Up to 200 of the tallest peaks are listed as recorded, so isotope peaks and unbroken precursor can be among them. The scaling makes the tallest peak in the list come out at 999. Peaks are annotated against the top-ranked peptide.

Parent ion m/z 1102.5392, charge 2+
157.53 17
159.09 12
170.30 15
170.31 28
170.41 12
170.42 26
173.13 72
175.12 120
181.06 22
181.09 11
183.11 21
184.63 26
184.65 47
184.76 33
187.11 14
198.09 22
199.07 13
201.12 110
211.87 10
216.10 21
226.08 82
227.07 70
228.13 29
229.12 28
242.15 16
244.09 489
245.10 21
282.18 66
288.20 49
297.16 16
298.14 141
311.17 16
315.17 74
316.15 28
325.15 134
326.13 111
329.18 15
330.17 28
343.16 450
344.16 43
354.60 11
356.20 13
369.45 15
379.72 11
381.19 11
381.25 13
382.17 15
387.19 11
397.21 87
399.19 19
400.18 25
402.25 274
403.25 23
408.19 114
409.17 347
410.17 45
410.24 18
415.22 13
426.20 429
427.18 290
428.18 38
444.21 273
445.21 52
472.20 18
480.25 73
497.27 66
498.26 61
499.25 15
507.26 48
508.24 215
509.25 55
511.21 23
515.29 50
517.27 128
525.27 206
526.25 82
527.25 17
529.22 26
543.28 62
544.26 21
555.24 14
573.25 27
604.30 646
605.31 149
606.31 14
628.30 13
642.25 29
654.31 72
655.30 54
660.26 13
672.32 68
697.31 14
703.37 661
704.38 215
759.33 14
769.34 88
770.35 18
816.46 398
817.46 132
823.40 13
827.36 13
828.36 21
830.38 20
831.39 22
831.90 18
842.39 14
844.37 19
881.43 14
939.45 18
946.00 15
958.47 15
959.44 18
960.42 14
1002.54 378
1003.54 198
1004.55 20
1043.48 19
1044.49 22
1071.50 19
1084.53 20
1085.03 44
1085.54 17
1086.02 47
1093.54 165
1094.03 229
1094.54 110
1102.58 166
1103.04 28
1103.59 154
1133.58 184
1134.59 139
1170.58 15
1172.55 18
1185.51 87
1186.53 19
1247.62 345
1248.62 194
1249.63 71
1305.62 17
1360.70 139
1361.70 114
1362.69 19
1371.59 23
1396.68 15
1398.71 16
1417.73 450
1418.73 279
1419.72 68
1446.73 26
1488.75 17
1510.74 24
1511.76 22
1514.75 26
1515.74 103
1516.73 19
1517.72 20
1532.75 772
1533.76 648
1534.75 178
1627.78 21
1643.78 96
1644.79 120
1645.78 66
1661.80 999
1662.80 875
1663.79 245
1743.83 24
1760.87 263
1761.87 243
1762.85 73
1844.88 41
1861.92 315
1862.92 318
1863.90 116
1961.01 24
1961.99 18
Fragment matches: 175.12 [y1], 288.20 [y2], 402.25 [y3], 517.27 [y4], 604.30 [y5], 703.37 [y6], 816.46 [y7], 1002.54 [y8], 1133.58 [y9], 1247.62 [y10], 1360.70 [y11], 1417.73 [y12], 1532.75 [y13], 1661.80 [y14], 831.39 [y14(2+)], 1760.87 [y15], 1861.92 [y16], 244.09 [b2], 343.16 [b3], 444.21 [b4], 543.28 [b5], 672.32 [b6], 844.37 [b8], 1071.50 [b10], 1514.75 [y13-18], 1515.74 [y13-17], 1643.78 [y14-18], 1743.83 [y15-17], 1844.88 [y16-17], 226.08 [b2-18], 227.07 [b2-17], 325.15 [b3-18], 326.13 [b3-17], 426.20 [b4-18], 427.18 [b4-17], 525.27 [b5-18], 526.25 [b5-17], 654.31 [b6-18], 655.30 [b6-17], 769.34 [b7-18], 939.45 [b9-18], 1185.51 [b11-17], 1371.59 [b12-17], 216.10 [a2], 315.17 [a3], 1093.54 [precursor-18(2+)], 173.13 [internal VT-28], 183.11 [internal VT-18], 187.11 [internal VS], 201.12 [internal VT], 228.13 [internal LN], 229.12 [internal VE], 298.14 [internal DVT-18], 316.15 [internal DVT], 330.17 [internal TVE], 400.18 [internal N(deam)GLN], 415.22 [internal DVTV], 159.09 [Imm-W], 245.10 [b2 13C], 403.25 [y3 13C], 445.21 [b4 13C], 605.31 [y5 13C], 606.31 [y5 13C2], 704.38 [y6 13C], 817.46 [y7 13C], 1003.54 [y8 13C], 1004.55 [y8 13C2], 1094.03 [precursor-18(2+) 13C], 1094.54 [precursor-18(2+) 13C2], 1134.59 [y9 13C], 1248.62 [y10 13C], 1249.63 [y10 13C2], 1361.70 [y11 13C], 1418.73 [y12 13C], 1419.72 [y12 13C2], 1516.73 [y13-17 13C], 1533.76 [y13 13C], 1534.75 [y13 13C2], 1644.79 [y14-18 13C], 1645.78 [y14-18 13C2], 1662.80 [y14 13C], 1761.87 [y15 13C], 1862.92 [y16 13C]
Match: QDVTVEN(deam)GLNMWIVSDNLR (prob. 99%)
Modified residues: deamidation on N7
Monoisotopic mass: 2203.0579 Da
Precursor error: +2.7 ppm
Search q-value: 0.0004

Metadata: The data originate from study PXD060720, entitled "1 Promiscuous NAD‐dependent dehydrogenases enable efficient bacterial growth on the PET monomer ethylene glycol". The analysed material came from Paracoccus denitrificans SD1. Sample details: material: cells. The sample was digested using trypsin. Peptides were fragmented with HCD and the spectra were recorded on Orbitrap Exploris 480.